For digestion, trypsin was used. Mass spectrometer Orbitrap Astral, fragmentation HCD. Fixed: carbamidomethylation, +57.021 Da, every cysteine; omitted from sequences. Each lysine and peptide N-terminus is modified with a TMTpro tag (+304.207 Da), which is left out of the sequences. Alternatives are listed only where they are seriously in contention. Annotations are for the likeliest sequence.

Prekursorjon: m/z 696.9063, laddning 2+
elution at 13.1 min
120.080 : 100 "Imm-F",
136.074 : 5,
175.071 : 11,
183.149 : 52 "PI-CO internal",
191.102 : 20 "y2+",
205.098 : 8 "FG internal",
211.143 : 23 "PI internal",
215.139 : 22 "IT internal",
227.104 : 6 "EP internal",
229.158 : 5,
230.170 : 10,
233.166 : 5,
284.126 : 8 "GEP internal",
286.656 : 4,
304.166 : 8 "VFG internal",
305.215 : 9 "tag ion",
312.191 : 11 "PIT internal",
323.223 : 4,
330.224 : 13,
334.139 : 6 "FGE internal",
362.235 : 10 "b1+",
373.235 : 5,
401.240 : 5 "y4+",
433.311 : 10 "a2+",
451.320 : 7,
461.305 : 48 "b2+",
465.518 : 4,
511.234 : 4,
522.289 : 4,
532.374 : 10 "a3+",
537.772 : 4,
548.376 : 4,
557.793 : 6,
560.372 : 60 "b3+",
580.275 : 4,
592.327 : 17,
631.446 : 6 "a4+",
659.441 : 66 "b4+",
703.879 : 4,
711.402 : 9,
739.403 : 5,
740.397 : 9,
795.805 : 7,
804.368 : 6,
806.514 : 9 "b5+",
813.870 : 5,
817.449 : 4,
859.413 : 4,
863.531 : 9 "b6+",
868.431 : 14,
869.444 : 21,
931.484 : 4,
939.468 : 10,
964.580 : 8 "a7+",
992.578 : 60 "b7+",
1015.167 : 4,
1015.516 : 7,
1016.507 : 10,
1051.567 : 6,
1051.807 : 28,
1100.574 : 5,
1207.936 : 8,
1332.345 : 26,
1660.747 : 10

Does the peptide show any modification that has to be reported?
No, none to report.

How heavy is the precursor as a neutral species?
1391.798 Da = 2 × (m/z − 1.00728).

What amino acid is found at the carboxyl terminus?
It is alanine (A).

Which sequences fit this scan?
  GVVVFGEPITA (99%)

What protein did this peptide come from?
Dihydropyrimidinase-related protein 4 (DPYSL4, O14531), residues 271 to 281.

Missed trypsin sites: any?
No.

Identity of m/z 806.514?
m/z 806.514 is identified as b5+, representing the first 5 residues (GVVVF), charge 1+.

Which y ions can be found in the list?
y2 and y4.